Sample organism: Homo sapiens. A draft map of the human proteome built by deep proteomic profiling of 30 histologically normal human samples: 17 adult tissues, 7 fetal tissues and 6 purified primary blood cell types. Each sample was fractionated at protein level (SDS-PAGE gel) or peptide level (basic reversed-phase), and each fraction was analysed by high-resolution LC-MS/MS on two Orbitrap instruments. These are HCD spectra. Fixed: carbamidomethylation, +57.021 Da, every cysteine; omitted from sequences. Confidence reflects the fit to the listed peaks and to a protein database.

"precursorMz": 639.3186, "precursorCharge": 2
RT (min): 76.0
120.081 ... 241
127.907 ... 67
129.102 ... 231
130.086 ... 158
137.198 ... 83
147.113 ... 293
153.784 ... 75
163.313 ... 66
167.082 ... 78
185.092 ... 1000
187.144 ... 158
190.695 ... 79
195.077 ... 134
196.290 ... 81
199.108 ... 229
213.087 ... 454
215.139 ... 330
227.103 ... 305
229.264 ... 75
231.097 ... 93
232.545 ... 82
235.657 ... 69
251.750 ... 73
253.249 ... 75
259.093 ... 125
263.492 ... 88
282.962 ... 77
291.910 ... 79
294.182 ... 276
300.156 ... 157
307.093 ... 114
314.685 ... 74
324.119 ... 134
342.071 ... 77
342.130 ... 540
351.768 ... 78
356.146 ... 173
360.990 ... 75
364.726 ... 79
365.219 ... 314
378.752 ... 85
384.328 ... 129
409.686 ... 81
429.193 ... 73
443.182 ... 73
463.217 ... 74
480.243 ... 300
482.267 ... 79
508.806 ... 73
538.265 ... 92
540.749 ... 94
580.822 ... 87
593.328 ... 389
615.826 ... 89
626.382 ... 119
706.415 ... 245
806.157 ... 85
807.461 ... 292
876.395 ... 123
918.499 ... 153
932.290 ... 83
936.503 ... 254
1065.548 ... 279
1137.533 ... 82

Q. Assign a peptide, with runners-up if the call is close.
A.
1) DPEETILN[+0.9840]AFK (confidence 0.99)

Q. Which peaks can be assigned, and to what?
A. 120.081 = imm(F), 129.102 = y1-H2O, 130.086 = y1-NH3, 147.113 = y1, 185.092 = a2, 187.144 = internal TI-CO, 195.077 = b2-H2O, 199.108 = internal PE-CO, 213.087 = b2, 215.139 = internal TI, 227.103 = internal PE, 231.097 = internal ET, 259.093 = internal EE, 294.182 = y2, 300.156 = internal LN[+0.9840]A, 324.119 = b3-H2O, 342.130 = b3, 356.146 = internal PEE, 365.219 = y3, 463.217 = y4-NH3, 480.243 = y4, 593.328 = y5, 706.415 = y6, 807.461 = y7, 918.499 = y8-H2O, 936.503 = y8, 1065.548 = y9

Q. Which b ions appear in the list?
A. b2 and b3.

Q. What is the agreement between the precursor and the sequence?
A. Calculated m/z 639.3166 implies an error of +3.1 ppm.

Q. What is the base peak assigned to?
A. m/z 185.092, ion a2, the first 2 residues (DP), charge 1+, minus CO.